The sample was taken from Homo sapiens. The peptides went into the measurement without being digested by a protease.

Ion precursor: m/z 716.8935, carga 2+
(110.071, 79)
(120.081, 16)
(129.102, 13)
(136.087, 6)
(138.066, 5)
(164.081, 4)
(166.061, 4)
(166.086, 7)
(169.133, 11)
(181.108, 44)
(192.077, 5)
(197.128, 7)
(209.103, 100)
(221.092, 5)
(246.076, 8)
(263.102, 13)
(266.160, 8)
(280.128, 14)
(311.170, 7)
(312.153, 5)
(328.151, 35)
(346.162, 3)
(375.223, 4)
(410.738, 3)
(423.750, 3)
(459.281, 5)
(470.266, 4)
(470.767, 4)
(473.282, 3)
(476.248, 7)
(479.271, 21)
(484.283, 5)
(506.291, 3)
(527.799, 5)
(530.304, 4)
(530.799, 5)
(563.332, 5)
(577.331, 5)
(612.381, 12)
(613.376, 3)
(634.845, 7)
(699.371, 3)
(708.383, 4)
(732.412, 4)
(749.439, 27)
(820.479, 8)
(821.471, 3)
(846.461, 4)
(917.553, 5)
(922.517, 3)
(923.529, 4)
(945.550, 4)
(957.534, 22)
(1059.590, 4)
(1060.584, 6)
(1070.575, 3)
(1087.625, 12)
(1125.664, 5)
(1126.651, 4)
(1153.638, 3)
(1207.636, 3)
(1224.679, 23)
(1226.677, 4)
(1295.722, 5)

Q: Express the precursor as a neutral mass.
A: It is 1431.772 Da, since (m/z − 1.00728) × 2 gives that value.

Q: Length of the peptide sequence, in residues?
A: Number of residues: 12.

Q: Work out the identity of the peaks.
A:
- b2, 209.103
- imm(H), 110.071
- a2, 181.108
- b3-H2O, 328.151
- y10, 1224.679
- b8, 957.534
- b8^2, 479.271
- imm(F), 120.081
- y2, 280.128
- y2-NH3, 263.102
- y9, 1087.625
- int. PV-CO, 169.133
- int. HK, 266.160
- y4, 476.248
- int. PV, 197.128
- int. PVN, 311.170
- y1, 166.086
- b10^2, 577.331
- b9^2, 527.799
- y11, 1295.722
- int. LRVD, 484.283
- int. VDP, 312.153
- b8-H2O^2 iso1, 470.767
- precursor-NH3^2, 708.383
- b8-H2O^2, 470.266
- b3, 346.162

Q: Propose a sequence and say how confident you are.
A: HAHKLRVDPVNF
Est. probability: 99%